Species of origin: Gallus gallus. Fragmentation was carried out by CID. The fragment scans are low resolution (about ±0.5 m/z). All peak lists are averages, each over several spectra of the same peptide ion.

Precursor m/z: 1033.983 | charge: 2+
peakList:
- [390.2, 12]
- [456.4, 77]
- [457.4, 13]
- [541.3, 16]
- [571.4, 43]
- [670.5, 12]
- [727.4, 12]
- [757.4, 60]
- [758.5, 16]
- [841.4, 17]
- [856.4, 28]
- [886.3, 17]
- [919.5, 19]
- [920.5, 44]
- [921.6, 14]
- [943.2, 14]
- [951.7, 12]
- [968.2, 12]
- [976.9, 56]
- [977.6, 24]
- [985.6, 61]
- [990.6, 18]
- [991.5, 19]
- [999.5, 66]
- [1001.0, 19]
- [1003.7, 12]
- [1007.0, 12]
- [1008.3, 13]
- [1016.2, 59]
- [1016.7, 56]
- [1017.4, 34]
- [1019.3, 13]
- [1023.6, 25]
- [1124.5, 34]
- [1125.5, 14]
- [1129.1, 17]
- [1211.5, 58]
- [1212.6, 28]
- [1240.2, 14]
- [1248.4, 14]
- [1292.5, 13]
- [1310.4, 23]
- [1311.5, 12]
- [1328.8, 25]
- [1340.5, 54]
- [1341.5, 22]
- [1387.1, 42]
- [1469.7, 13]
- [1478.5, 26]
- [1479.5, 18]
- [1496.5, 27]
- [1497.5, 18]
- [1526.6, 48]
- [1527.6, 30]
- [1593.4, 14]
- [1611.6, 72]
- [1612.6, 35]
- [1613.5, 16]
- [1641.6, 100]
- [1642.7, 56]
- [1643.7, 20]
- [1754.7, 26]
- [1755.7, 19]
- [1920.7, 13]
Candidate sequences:
  NPTIDGEESTCYSVDPVLK	very high
Chemical formula: C88H139N21O34S | Monoisotopic mass: 2065.9514 Da | Intensity explained: 64% | Taxon: Gallus gallus | Residues whose order the peaks leave open: P2-T3, P16-L18
Fragment ions: 456.4: y4+ | 457.4: y4+ 13C | 541.3: b5+ | 571.4: y5+ | 670.5: y6+ | 727.4: b7+ | 757.4: y7+ | 758.5: y7+ 13C | 856.4: b8+ | 919.5: y17-H2O++ | 920.5: y8+ | 921.6: y8+ 13C | 943.2: b9+ | 976.9: y18++ | 1023.6: y9+ | 1124.5: y10+ | 1125.5: y10+ 13C | 1211.5: y11+ | 1212.6: y11+ 13C | 1292.5: b12-H2O+ | 1310.4: b12+ | 1311.5: b12+ 13C | 1340.5: y12+ | 1341.5: y12+ 13C | 1469.7: y13+ | 1478.5: b14-H2O+ | 1496.5: b14+ | 1497.5: b14+ 13C | 1526.6: y14+ | 1527.6: y14+ 13C | 1611.6: b15+ | 1612.6: b15+ 13C | 1641.6: y15+ | 1642.7: y15+ 13C | 1754.7: y16+ | 1755.7: y16+ 13C | 1920.7: b18+